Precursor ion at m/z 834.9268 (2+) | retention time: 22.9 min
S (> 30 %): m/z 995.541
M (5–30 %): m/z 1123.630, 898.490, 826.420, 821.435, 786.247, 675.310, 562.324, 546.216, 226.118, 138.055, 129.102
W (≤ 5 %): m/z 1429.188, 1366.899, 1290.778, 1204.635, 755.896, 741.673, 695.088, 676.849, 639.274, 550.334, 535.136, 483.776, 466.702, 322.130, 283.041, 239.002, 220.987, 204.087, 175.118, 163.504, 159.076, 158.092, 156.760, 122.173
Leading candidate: ASGTNDKPGGPHYVLR
Reliability: 90%
Molecular formula: C72H113N23O23; Calculated mass: 1667.8380 Da; Share of listed intensity explained: 62%; Cleavages seen: 7 of 15; Protein's organism: Sparus aurata; Order taken from the database: A1-S2, G3-T4, N5-D6, G9-H12, Y13-L15
Annotation:
995.541	y9
562.324	y10^2
826.420	parent-NH3^2
898.490	y8
546.216	b6
1123.630	y10
550.334	y4
676.849	y12^2
755.896	y14^2
175.118	y1
159.076	b2
158.092	y1-NH3

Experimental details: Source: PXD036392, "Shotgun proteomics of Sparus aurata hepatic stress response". This sample is of Sparus aurata origin. Experimental condition: material: liver; trial: overcrowding; time: 54 days. Cleavage enzyme: trypsin. Instrument: Q Exactive.